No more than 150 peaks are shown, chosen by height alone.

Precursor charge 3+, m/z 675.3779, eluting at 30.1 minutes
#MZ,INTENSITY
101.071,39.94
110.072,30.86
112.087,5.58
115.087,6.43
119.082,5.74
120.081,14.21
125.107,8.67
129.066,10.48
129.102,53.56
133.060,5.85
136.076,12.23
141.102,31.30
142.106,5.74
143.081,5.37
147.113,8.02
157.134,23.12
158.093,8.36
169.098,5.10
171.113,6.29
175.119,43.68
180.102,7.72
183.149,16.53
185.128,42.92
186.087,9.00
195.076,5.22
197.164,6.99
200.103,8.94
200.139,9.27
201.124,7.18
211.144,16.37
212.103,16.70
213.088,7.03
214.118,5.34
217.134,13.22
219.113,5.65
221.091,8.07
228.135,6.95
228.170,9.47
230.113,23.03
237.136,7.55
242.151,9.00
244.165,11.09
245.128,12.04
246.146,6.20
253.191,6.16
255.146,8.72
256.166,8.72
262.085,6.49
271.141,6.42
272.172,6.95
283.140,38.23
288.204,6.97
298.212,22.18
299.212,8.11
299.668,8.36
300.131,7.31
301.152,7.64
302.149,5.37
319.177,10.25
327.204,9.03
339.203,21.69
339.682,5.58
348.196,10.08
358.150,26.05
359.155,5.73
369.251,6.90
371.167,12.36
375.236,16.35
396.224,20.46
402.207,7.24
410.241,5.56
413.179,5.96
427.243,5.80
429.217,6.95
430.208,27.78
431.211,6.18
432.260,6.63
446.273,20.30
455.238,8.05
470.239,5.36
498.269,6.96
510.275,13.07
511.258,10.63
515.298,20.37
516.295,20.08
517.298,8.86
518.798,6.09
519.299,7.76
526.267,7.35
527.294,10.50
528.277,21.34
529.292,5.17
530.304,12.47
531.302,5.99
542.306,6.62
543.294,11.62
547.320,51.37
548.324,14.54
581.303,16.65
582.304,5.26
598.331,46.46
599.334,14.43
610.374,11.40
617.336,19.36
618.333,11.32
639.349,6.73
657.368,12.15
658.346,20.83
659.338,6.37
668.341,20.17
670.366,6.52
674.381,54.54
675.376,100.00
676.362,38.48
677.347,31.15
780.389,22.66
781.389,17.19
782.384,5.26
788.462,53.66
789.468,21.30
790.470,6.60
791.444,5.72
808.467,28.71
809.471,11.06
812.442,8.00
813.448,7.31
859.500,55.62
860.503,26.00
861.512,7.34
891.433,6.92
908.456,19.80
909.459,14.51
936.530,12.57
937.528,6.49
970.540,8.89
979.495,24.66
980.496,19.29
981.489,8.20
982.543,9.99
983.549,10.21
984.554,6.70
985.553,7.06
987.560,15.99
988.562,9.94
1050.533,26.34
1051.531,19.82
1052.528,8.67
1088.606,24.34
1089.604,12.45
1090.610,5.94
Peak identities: prec^3+ at 675.38, y8 at 859.50, y7 at 788.46, y5 at 547.32, b6 at 598.33, y1 at 175.12, imm(Q) at 101.07, internal-TQA-18 at 283.14, b8 at 808.47, y8 M+1 at 860.50, y10 at 1088.61, internal-PLQ at 339.20, y7 M+1 at 789.47, y6-17 at 658.35, b8-17^2+ at 396.22, y4 at 446.27, b6-17 at 581.30, b2-17 at 211.14, y3 at 375.24, y9 at 987.56, y5 M+1 at 548.32, b6 M+1 at 599.33, b9 at 936.53, y10 M+1 at 1089.60, internal-GNQA at 371.17, y6-18 at 657.37, b8 M+1 at 809.47, b5 at 527.29, b7^2+ at 348.20, y9 M+1 at 988.56, b2 at 228.17, y9-17 at 970.54, b5-18^2+ at 255.15, y1-17 at 158.09, b6^2+ at 299.67, internal-TQA at 301.15, y8 M+2 at 861.51, internal-GNQ at 300.13, y2 at 288.20, internal-PLQTQA at 639.35, y7 M+2 at 790.47, b9 M+1 at 937.53, internal-VGN at 271.14, y10 M+2 at 1090.61, b8-17 at 791.44, imm(R-17) at 112.09, b7-17^2+ at 339.68, internal-QAPL at 410.24, b6-17 M+1 at 582.30
First choice: KVGNQAPLQTQALQTASLR 99%
Mods: none
Precursor mass error: -2.7 ppm
Taxon: Homo sapiens
Measured neutral mass: 2023.112 Da

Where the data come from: The sample was taken from Homo sapiens. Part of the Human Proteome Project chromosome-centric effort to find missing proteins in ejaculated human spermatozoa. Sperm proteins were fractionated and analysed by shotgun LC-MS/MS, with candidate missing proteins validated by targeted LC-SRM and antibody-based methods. The sample: material: ejaculated spermatozoa. enzyme=trypsin. The experiment used HCD for fragmentation.